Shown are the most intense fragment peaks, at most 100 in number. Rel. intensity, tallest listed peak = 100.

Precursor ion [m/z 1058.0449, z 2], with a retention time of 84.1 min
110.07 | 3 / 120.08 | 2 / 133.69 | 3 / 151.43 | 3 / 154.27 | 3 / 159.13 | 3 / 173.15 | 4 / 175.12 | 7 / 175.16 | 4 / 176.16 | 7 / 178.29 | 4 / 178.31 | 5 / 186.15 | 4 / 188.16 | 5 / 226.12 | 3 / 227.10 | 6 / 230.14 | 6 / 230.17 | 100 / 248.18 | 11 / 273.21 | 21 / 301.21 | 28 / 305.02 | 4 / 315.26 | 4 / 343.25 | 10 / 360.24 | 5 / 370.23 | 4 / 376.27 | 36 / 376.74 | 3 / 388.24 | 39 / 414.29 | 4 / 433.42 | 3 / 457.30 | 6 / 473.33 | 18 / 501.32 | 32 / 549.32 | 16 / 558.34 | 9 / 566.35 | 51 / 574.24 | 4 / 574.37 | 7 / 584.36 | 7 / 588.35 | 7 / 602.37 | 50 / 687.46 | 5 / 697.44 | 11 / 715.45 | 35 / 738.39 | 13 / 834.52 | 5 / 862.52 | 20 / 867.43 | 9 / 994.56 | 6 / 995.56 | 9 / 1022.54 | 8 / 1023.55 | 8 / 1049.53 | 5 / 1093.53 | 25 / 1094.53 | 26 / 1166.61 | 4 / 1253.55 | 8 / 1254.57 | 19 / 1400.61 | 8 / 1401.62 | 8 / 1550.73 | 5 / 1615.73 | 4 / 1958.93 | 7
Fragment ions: y1 376.27 | y2 566.35 | y4 738.39 | y5 867.43 | y7 1093.53 | y8 1253.55 | b1 301.21 | b2 388.24 | b3 501.32 | b4 602.37 | b5 715.45 | b6 862.52 | b7 1022.54 | y2-NH3 549.32 | b2-H2O 370.23 | b4-H2O 584.36 | b5-H2O 697.44 | a1 273.21 | a2 360.24 | a3 473.33 | a4 574.37 | a5 687.46 | prec-NH3^2 1049.53 | int. PE 227.10 | F immonium 120.08 | tag ion 230.17 | b7 M+1 1023.55 | y7 M+1 1094.53
Possible sequences:
- (+229.16)-ASLTLFC(+57.02)PEEGDW(+3.99)K(+229.16)	90%
PTMs: a TMT 6/10/11-plex tag on the N-terminus, carbamidomethylation on C7, oxidation to kynurenine on W13 and a TMT 6/10/11-plex tag on K14 | Molecular formula: C89[13C]8H149N19[15N]2O29S | Monoisotopic mass: 2114.0760 Da | Bond coverage: 11 of 13 | Observed mass: 2114.075 Da | Stretches of unproven order: P8-E9, G11-D12

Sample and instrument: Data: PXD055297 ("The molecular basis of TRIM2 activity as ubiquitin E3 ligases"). Species in the dataset: Homo sapiens and Mus musculus. Enzyme: trypsin. Fragment ions were generated by HCD.